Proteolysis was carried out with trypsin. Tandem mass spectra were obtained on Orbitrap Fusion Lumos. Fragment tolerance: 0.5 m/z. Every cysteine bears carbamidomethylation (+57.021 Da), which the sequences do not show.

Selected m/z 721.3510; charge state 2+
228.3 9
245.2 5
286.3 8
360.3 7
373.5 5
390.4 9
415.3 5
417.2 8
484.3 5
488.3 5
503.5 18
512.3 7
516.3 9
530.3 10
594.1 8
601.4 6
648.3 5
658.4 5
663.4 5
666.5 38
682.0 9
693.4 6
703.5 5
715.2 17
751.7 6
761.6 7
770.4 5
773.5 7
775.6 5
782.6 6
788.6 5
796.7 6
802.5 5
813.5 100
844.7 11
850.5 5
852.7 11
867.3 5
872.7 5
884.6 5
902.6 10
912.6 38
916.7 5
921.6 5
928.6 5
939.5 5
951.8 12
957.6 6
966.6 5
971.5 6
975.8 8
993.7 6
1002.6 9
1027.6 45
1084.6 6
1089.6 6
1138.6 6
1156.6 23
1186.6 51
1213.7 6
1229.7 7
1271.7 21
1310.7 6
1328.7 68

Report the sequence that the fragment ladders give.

Converting the precursor at m/z 721.3510 (2+) to neutral mass gives 1440.687 Da.

y-ion ladder, read starting at the C-terminus, from H2O plus a proton (19.018):
y ion 390.4: +371.4 = unidentified residues
y ion 503.5: +113.1 = L/I
y ion 666.5: +163.0 = Y
y ion 813.5: +147.0 = F
y ion 912.6: +99.1 = V
y ion 1027.6: +115.0 = D
y ion 1156.6: +129.0 = E
y ion 1271.7: +115.1 = D
y ion 1328.7: +57.0 = G
The whole peptide (MH+) lies 113.0 above the last y ion, matching L/I

We read the b series from the N-terminus, starting from a proton (1.007):
b ion 286.3: +285.3 = a gap that could be E + R, or V + W
b ion 415.3: +129.0 = E
b ion 530.3: +115.0 = D
b ion 939.5: +409.2 = unidentified residues

Together the steps give LGDEDVFYL<gap 371.4>, with each open stretch written as its mass. Any L could be I.

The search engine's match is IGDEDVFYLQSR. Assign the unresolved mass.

- QSR: calculated 371.192, observed 371.4
Total: 1440.689 Da calculated, 1440.687 Da from the precursor.

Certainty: secure
Annotation: {"y3": 390.4, "y4": 503.5, "y5": 666.5, "y6": 813.5, "y7": 912.6, "y8": 1027.6, "y9": 1156.6, "y10": 1271.7, "y11": 1328.7, "b3": 286.3, "b4": 415.3, "b5": 530.3, "b8": 939.5, "y2-NH3": 245.2, "y9-H2O": 1138.6, "y11-H2O": 1310.7, "b5-H2O": 512.3, "a6": 601.4}